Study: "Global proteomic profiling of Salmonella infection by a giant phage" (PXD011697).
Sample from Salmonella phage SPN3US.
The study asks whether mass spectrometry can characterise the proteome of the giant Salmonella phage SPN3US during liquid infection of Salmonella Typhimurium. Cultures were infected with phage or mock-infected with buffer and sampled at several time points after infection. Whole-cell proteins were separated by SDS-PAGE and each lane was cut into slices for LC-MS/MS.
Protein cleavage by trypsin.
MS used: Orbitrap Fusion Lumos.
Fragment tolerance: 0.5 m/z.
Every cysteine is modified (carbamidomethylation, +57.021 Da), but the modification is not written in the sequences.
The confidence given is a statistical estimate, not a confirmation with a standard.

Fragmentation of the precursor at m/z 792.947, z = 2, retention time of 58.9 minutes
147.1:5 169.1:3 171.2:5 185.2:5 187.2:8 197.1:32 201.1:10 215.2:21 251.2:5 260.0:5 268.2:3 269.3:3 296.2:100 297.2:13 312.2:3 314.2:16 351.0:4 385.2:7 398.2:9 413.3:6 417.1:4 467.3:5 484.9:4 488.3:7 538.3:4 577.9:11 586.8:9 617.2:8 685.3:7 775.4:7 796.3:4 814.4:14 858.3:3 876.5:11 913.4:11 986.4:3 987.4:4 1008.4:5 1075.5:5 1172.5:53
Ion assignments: 147.1 is y1, 187.2 is a2, 197.1 is b2-H2O, 215.2 is b2, 260.0 is y2, 296.2 is b3-H2O, 314.2 is b3, 385.2 is a4, 413.3 is b4, 488.3 is y4, 538.3 is y10²⁺, 577.9 is y11-H2O²⁺, 586.8 is y11²⁺, 617.2 is y5, 775.4 is y7, 876.5 is y8, 986.4 is y9-H2O, 1075.5 is y10, 1172.5 is y11
Best hit: LTVVPAQTSAEEVLK
Chance of being right: 99%
Alternative assignments: nothing close
Modifications: none | Calculated mass: 1583.8770 Da | Matched intensity: 72% | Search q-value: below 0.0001 | Neutral mass: 1583.879 Da | Order not shown by the fragments: L1-T2, A6-Q7, S9-A10, E12-V13